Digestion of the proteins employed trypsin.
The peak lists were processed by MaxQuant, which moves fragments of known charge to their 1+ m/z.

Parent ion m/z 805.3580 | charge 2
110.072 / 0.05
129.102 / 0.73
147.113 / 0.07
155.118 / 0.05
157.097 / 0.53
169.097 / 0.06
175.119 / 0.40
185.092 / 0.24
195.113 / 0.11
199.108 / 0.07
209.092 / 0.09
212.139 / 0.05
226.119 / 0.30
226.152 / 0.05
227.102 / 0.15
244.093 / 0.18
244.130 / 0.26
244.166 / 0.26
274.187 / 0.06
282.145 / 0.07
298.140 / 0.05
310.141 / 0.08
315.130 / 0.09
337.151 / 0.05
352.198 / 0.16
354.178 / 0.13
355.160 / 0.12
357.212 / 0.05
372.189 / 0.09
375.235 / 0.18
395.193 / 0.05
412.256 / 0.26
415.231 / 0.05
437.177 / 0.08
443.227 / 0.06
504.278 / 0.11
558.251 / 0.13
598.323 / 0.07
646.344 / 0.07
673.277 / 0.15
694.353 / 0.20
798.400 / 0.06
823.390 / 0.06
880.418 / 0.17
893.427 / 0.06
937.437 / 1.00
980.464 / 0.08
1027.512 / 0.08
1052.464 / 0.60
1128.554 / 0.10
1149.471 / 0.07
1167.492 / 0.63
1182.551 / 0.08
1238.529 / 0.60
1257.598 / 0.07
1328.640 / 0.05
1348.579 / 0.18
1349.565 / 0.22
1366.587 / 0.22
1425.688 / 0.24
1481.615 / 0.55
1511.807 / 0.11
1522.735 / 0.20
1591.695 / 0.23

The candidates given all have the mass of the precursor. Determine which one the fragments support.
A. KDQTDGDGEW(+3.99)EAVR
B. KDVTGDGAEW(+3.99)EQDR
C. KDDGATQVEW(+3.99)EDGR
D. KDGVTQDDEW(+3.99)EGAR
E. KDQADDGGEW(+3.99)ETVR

E
Matched b and y ion counts: 7 for A, 4 for B, 4 for C, 4 for D and 18 for E.

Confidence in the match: 90%
Peak labels: y1 = 175.12, b2-H2O = 226.12, b2-NH3 = 227.10, int. DQ = 244.09, b2 = 244.13, y2 = 274.19, int. DQA = 315.13, b3-H2O = 354.18, b3-NH3 = 355.16, b3 = 372.19, y3 = 375.24, a4 = 415.23, b4 = 443.23, y4 = 504.28, b5 = 558.25, b6 = 673.28, y5 = 694.35, y6 = 823.39, y7 = 880.42, y8 = 937.44, y9 = 1052.46, y10 = 1167.49, y11 = 1238.53, y12-H2O = 1348.58, y12-NH3 = 1349.57, y12 = 1366.59, y13 = 1481.62